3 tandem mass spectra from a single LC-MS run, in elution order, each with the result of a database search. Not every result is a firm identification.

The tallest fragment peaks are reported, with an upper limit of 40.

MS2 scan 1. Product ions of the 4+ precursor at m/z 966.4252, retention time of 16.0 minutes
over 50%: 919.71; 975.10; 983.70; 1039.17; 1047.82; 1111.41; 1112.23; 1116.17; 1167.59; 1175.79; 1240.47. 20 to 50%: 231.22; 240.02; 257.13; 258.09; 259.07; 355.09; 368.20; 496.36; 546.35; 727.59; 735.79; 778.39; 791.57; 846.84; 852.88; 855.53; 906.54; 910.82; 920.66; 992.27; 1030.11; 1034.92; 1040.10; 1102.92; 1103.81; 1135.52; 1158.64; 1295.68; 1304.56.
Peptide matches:
1) EENSGPEQQQQQEQQQQQQQQQEQHEQHSFR isolated at M+1 | 60%
Assigned peaks: y4 = 546.35, y11^2+ = 727.59, y12^2+ = 791.57, y13^2+ = 855.53, y15^2+ = 983.70, y16^2+ = 1047.82, y17^2+ = 1111.41, y18^2+ = 1175.79, y19^2+ = 1240.47, y20^2+ = 1304.56, y26^3+ = 1116.17, a2 = 231.22, y23-NH3^3+ or y23-H2O^3+ = 992.27, y17-H2O^2+ or y17-NH3^2+ = 1102.92

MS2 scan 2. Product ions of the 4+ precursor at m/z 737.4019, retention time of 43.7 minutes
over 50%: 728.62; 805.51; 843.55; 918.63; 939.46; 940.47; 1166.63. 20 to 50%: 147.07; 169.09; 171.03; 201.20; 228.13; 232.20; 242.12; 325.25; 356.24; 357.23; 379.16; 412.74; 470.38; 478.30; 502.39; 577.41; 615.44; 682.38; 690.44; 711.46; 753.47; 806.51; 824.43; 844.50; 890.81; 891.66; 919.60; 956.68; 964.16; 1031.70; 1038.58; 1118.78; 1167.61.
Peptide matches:
1) AHVTLGCAADVQPVQTGLDLLDILQQVK isolated at M+1 | 90%
Calculated monoisotopic mass: 2944.5692 Da | Matched intensity: 54% | Bonds covered: 11 of 27
Assigned peaks: y1 = 147.07, y4 = 502.39, y5 = 615.44, y7 = 843.55, y8 = 956.68, y16^2+ = 890.81, b7 = 682.38, b8 = 753.47, b9 = 824.43, b9^2+ = 412.74, b10 = 939.46, b10^2+ = 470.38, b11 = 1038.58, b12 = 1166.63, y2-H2O = 228.13, y3-H2O = 356.24, y6 or y13^2+ = 728.62, y7 isotope = 844.50, b10 isotope = 940.47, b12 isotope = 1167.61

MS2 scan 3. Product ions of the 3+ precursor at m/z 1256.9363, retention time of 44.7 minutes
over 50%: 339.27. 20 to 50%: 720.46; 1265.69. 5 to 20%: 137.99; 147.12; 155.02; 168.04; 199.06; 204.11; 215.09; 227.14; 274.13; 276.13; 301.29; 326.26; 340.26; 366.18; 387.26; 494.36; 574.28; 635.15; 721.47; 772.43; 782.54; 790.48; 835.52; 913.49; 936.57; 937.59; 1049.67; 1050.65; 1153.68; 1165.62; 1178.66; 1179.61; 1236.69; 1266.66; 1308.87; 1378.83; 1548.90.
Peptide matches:
1) TFQEEFMPVETFSEFLDAAGLLSEITDPESFLK isolated at M+1 | 90%
Calculated monoisotopic mass: 3766.7852 Da | Matched intensity: 45% | Bonds covered: 13 of 32
Assigned peaks: y1 = 147.12, y3^2+ = 204.11, y4 = 494.36, y6 = 720.46, y7 = 835.52, y8 = 936.57, y9 = 1049.67, y10 = 1178.66, y11 = 1265.69, y12 = 1378.83, y14 = 1548.90, b6 = 782.54, b7 = 913.49, y6 isotope = 721.47, y8 isotope = 937.59, y9 isotope = 1050.65, y10 isotope = 1179.61, y11 isotope = 1266.66

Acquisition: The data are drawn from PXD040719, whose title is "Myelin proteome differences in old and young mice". The sample under study is from Mus musculus. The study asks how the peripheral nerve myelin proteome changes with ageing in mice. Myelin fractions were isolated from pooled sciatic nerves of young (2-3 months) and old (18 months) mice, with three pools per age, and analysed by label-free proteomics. Myelin isolated by sucrose gradient ultracentrifugation; SDS/DTT lysis, iodoacetamide alkylation, acetone precipitation, LysC/trypsin digestion, HLB desalting; nanoAcquity C18 nanoLC with Orbitrap Fusion Lumos, label-free DDA, MaxQuant iBAQ. Conditions of this sample: strain: C57BL/6J; material: sciatic nerve myelin fraction (pooled nerves); extract: myelin isolated by sucrose gradient ultracentrifugation. Digest: trypsin. Tandem mass spectra were obtained on Orbitrap Fusion Lumos by means of HCD fragmentation. Fragment m/z values are accurate only to about 0.5.